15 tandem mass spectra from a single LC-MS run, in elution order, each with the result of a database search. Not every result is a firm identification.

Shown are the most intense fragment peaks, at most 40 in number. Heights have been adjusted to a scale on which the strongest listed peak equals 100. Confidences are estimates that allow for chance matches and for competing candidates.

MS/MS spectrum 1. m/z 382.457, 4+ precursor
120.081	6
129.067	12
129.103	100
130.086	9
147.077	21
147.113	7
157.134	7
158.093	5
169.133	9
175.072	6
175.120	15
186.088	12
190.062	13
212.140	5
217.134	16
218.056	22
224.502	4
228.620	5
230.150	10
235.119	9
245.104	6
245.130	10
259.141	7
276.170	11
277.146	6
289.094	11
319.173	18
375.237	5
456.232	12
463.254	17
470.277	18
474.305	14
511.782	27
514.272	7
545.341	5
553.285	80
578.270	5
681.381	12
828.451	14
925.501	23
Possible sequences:
- SSTTKPPFKPHGSR - 0.99
Modified residues: none
Chemical formula: C67H107N21O20
Calculated monoisotopic mass: 1525.8001 Da
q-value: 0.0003
Fragment annotation:
immonium F: 120.081
a2: 147.077
y1-NH3: 158.093
b2: 175.072
y1: 175.120
internal TK-H2O: 212.140
internal PF-CO: 217.134
y4(2+): 228.620
internal TK: 230.150
internal PH: 235.119
internal PF: 245.130
internal FK: 276.170
y5(2+): 277.146
y3: 319.173
y4: 456.232
y8(2+): 463.254
internal KPPF: 470.277
y9(2+): 511.782
y5: 553.285
y6: 681.381
y7: 828.451
y8: 925.501

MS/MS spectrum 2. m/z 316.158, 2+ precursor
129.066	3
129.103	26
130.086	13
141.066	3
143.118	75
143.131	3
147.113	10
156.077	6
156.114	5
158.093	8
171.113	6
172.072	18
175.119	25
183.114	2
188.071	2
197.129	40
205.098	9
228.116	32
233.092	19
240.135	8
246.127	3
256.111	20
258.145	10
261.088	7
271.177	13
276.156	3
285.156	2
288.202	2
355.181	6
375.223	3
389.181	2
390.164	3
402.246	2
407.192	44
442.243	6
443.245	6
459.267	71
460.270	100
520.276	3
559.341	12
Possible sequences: none found

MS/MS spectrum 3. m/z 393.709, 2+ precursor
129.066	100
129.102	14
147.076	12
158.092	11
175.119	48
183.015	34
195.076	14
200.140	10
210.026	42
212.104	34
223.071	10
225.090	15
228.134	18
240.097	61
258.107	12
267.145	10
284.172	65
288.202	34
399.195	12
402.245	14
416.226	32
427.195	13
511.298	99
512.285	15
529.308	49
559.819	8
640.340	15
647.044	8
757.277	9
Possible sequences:
- AGEPSGLR - 0.50
Fragment annotation:
b2: 129.066
y1-NH3: 158.092
y1: 175.119
b3-H2O: 240.097
b3: 258.107
y2: 288.202
y5-H2O: 511.298
y5-NH3: 512.285
y5: 529.308
y6-H2O: 640.340

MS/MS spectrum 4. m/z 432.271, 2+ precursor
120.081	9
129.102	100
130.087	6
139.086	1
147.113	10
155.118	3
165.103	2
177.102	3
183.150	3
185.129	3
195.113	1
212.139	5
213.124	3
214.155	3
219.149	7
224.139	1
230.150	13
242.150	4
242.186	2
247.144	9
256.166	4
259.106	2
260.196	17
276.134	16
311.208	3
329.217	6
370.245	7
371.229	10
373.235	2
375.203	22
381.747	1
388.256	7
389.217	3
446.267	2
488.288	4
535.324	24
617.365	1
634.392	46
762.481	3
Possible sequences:
- TKVFQLK - 0.98
Modified residues: none
Chemical formula: C41H70N10O10
Calculated monoisotopic mass: 862.5276 Da
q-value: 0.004
Fragment annotation:
immonium F: 120.081
y1-H2O: 129.102
y1-NH3: 130.087
y1: 147.113
b2-H2O: 212.139
b2-NH3: 213.124
internal QL-CO: 214.155
internal VF-CO: 219.149
b2: 230.150
internal QL: 242.150
y2-H2O: 242.186
internal VF: 247.144
y2: 260.196
internal FQ: 276.134
b3-H2O: 311.208
b3: 329.217
y3-H2O: 370.245
y3-NH3: 371.229
y6-NH3(2+): 373.235
internal VFQ: 375.203
y6(2+): 381.747
y3: 388.256
internal FQL: 389.217
internal VFQL: 488.288
y4: 535.324
y5-NH3: 617.365
y5: 634.392
y6: 762.481

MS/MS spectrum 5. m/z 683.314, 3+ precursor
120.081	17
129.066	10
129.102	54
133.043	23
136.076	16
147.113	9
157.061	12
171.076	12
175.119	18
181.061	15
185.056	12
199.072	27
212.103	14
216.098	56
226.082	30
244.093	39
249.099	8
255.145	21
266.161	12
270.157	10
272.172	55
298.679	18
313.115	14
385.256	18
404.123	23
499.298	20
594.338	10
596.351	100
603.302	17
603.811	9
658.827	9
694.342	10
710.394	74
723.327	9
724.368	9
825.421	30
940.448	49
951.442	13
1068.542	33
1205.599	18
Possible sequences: none found

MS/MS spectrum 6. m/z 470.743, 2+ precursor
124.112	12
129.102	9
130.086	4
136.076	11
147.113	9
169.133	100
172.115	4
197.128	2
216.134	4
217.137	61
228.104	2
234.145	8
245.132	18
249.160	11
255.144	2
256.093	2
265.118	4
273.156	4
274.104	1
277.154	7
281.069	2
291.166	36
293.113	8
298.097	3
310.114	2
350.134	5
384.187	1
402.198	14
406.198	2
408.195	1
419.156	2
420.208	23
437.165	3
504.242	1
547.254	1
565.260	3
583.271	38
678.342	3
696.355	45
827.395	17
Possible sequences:
- LMIYEGSK - 0.99
Modified residues: none
Chemical formula: C42H69N9O13S
Calculated monoisotopic mass: 939.4736 Da
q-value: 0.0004
Fragment annotation:
y1-H2O: 129.102
y1-NH3: 130.086
immonium Y: 136.076
y1: 147.113
y2-H2O: 216.134
a2: 217.137
y2: 234.145
b2: 245.132
internal IY-CO: 249.160
internal EGS-H2O: 256.093
internal YE-CO: 265.118
y3-H2O: 273.156
internal EGS: 274.104
internal IY: 277.154
y3: 291.166
internal YE: 293.113
internal YEG: 350.134
y4-H2O: 402.198
internal IYE: 406.198
internal MIY: 408.195
y4: 420.208
internal YEGS: 437.165
y5-H2O: 565.260
y5: 583.271
y6-H2O: 678.342
y6: 696.355
y7: 827.395

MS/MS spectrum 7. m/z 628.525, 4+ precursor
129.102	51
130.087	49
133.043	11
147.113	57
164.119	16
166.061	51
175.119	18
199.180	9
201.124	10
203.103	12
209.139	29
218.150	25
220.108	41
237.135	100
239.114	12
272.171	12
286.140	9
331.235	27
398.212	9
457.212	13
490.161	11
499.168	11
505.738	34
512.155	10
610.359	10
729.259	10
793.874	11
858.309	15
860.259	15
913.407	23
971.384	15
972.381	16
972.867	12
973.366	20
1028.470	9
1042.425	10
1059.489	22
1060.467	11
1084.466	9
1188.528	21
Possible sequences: unassigned

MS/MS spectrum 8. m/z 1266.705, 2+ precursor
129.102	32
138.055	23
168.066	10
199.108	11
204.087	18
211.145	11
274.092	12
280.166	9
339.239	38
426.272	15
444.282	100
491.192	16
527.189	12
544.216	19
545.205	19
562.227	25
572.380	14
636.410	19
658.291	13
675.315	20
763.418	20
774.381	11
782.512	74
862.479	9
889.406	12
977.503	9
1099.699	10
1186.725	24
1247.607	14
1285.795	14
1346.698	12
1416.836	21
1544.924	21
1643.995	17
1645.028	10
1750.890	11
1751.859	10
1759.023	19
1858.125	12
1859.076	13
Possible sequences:
- SASNMAIVDVKMVSGFIPLKPTVK - 0.99
Modified residues: none
Chemical formula: C114H194N28O32S2
Calculated monoisotopic mass: 2531.3855 Da
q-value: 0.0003
Fragment annotation:
y1-H2O: 129.102
internal PT: 199.108
internal IP: 211.145
internal PLK: 339.239
y4-H2O: 426.272
y4: 444.282
b5: 491.192
b6-H2O: 544.216
b6-NH3: 545.205
b6: 562.227
y5: 572.380
internal PLKPTV: 636.410
b7-NH3: 658.291
b7: 675.315
b8: 774.381
y7: 782.512
b9: 889.406
y10: 1099.699
y11: 1186.725
b12: 1247.607
y12: 1285.795
b13: 1346.698
y13: 1416.836
y14: 1544.924
y15: 1643.995
b17: 1750.890
y16: 1759.023

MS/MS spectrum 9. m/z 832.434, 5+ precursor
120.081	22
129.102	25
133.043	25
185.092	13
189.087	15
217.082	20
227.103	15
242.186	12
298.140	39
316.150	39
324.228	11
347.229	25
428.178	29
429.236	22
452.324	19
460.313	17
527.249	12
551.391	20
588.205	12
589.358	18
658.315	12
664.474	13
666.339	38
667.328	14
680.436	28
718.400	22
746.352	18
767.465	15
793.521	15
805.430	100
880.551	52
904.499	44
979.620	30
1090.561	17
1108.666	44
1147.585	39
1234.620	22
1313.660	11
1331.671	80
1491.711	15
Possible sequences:
- DTVIKPLLVEPEGLEKETTFNSLLC[Carbamidomethyl]PSGGEVSEELSLK - 0.90
Modified residues: carbamidomethylation on C25
Chemical formula: C183H301N43O64S
Calculated monoisotopic mass: 4157.1341 Da
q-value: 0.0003
Fragment annotation:
immonium F: 120.081
y1-H2O: 129.102
immonium C(cam): 133.043
internal PS: 185.092
a2: 189.087
b2: 217.082
internal EP: 227.103
y2-H2O: 242.186
b3-H2O: 298.140
b3: 316.150
internal PLL: 324.228
y3: 347.229
internal PSGGE: 428.178
b4: 429.236
internal IKPL: 452.324
y4: 460.313
internal PSGGEV: 527.249
y5: 589.358
y13(2+): 666.339
y6: 718.400
y14(2+): 746.352
b7: 767.465
y7: 805.430
b8: 880.551
y8: 904.499
b9: 979.620
y10: 1090.561
b10: 1108.666
y11: 1147.585
y12: 1234.620
y13-H2O: 1313.660
y13: 1331.671
y14: 1491.711

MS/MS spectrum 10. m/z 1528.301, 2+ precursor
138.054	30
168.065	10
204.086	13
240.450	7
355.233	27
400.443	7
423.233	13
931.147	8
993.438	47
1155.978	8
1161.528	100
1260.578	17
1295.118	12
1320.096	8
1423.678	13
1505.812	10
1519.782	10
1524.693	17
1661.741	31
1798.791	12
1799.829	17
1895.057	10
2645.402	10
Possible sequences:
- LLQLPLGFLYVHHTYVPAPPC[Carbamidomethyl]TDFTR - 0.60
Fragment annotation:
b3: 355.233
y3: 423.233
y8: 993.438
y10: 1161.528
y12: 1423.678
p-NH3(2+): 1519.782
y13: 1524.693
b16: 1895.057

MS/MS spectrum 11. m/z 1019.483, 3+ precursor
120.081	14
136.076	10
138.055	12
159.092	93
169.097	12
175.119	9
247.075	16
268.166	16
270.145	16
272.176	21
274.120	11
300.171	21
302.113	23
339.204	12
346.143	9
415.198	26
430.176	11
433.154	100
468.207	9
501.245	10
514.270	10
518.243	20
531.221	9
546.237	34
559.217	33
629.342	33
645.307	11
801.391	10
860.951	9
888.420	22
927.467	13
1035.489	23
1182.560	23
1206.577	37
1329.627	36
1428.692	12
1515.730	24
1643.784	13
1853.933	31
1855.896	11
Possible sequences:
- MDWLVPATC[Carbamidomethyl]EPIQSVFFFSGDKYYR - 0.99
Modified residues: carbamidomethylation on C9
Chemical formula: C143H202N32O39S2
Calculated monoisotopic mass: 3055.4248 Da
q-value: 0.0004
Fragment annotation:
immonium F: 120.081
immonium Y: 136.076
immonium W: 159.092
internal PA: 169.097
y1: 175.119
b2: 247.075
internal VPA: 268.166
internal PAT: 270.145
internal WL-CO: 272.176
internal DW-CO: 274.120
internal WL: 300.171
internal DW: 302.113
internal PIQ: 339.204
internal DWL: 415.198
internal PATC[Carbamidomethyl]: 430.176
b3: 433.154
y3: 501.245
internal DWLV: 514.270
y8(2+): 518.243
b4: 546.237
internal PATC[Carbamidomethyl]E: 559.217
y4: 629.342
b5: 645.307
y6: 801.391
y7: 888.420
y15(2+): 927.467
y8: 1035.489
y9: 1182.560
y20(2+): 1206.577
y10: 1329.627
y11: 1428.692
y12: 1515.730
y13: 1643.784
y15: 1853.933

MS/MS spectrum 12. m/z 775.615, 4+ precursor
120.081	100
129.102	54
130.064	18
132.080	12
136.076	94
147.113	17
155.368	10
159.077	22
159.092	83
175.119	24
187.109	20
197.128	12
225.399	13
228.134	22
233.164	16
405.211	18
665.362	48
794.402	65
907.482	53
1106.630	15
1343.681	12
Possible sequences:
- ASASYYEQYHSLNEIYSWIEFITER - 0.90
Modified residues: none
Chemical formula: C143H199N33O45
Calculated monoisotopic mass: 3098.4298 Da
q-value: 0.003
Fragment annotation:
immonium F: 120.081
immonium Y: 136.076
b2: 159.077
immonium W: 159.092
y1: 175.119
internal LN: 228.134
y3: 405.211
y5: 665.362
y6: 794.402
y7: 907.482
y10: 1343.681

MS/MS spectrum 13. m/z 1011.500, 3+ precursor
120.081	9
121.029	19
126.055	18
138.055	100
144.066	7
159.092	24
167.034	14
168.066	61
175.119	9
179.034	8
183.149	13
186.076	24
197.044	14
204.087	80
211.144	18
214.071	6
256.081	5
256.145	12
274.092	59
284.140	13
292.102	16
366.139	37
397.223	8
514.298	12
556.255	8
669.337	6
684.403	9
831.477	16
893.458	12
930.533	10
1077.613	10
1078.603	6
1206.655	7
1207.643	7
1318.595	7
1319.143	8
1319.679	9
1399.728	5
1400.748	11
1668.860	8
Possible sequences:
- LPWPEWMGVMHGYEIEFVFGLPLER - 0.90
Modified residues: none
Chemical formula: C146H206N32O35S2
Calculated monoisotopic mass: 3031.4765 Da
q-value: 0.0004
Fragment annotation:
immonium F: 120.081
immonium W: 159.092
y1: 175.119
a2: 183.149
b2: 211.144
b3: 397.223
y4: 514.298
y6: 684.403
y7: 831.477
y8: 930.533
y9: 1077.613
y10: 1206.655
y14: 1668.860

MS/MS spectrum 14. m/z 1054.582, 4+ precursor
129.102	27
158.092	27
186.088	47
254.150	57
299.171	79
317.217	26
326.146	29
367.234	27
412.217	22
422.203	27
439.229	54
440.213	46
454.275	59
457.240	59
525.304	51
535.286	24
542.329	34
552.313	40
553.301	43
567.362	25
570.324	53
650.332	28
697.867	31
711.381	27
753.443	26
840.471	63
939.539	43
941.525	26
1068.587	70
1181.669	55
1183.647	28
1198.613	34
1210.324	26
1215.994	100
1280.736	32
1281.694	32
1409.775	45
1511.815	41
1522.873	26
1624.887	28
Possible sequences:
- NALTGLPPGLFQASATLDTLVLKENQLEVLEVSWLHGLK - 0.90
Modified residues: none
Chemical formula: C193H312N48O57
Calculated monoisotopic mass: 4214.2991 Da
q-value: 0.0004
Fragment annotation:
y1-H2O: 129.102
a2: 158.092
b2: 186.088
b3: 299.171
y3: 317.217
b5-H2O: 439.229
b5-NH3: 440.213
y4: 454.275
b5: 457.240
a6: 542.329
b6-H2O: 552.313
b6-NH3: 553.301
y5: 567.362
b6: 570.324
y6: 753.443
y7: 840.471
y8: 939.539
y9: 1068.587
y10: 1181.669
y32(3+): 1183.647
y33(3+): 1215.994
y11: 1280.736
y12: 1409.775
y13: 1522.873

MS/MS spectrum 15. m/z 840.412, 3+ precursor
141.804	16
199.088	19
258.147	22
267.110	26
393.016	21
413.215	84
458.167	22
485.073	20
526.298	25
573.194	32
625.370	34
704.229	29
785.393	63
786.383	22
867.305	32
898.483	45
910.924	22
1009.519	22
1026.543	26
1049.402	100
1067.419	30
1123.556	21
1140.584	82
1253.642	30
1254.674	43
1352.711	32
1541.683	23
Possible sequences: no confident match
Part of the spectrum fits: MPC[Carbamidomethyl]AEDYLSVVLNQLC[Carbamidomethyl]VLHEK/3 at m/z 840.08, with y3 413.215, y4 526.298, y5 625.370, y6 785.393, b7 867.305, y7 898.483, y8 1026.543, b9 1067.419, y9 1140.584

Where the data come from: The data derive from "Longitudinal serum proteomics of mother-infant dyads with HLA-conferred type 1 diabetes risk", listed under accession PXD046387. Sample source (organism): Homo sapiens. Experimental condition: material: serum; clinical group: HLA-conferred type 1 diabetes risk. Digestion: trypsin. How were the spectra acquired? On Q Exactive HF, using HCD.